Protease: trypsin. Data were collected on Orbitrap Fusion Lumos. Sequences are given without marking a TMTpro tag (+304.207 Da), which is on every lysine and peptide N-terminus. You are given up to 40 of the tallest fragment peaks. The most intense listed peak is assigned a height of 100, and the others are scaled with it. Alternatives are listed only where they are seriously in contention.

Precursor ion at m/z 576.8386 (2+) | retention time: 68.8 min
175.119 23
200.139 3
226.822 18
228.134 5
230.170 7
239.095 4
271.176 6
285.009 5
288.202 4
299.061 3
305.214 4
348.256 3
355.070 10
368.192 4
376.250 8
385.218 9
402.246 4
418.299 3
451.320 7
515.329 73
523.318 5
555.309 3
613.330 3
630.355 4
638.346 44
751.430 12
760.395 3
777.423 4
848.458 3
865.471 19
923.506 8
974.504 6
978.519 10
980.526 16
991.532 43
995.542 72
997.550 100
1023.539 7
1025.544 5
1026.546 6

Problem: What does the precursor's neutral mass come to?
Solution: Neutral mass = 2 × (m/z − 1.00728) = 1151.663 Da.

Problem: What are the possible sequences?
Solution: AFDLNLR, firm, 99%

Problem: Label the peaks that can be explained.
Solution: 175.119 -> y1 | 288.202 -> y2 | 402.246 -> y3 | 515.329 -> y4 | 630.355 -> y5 | 777.423 -> y6 | 376.250 -> b1 | 523.318 -> b2 | 638.346 -> b3 | 751.430 -> b4 | 865.471 -> b5 | 271.176 -> y2-NH3 | 385.218 -> y3-NH3 | 613.330 -> y5-NH3 | 760.395 -> y6-NH3 | 348.256 -> a1 | 305.214 -> cleaved tag

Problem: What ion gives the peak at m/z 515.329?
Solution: The ion observed at m/z 515.329 is y4. It represents the last 4 residues (LNLR), charge 1+.

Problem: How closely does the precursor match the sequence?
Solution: The mass error is +0.3 ppm, as the calculated m/z is 576.8385.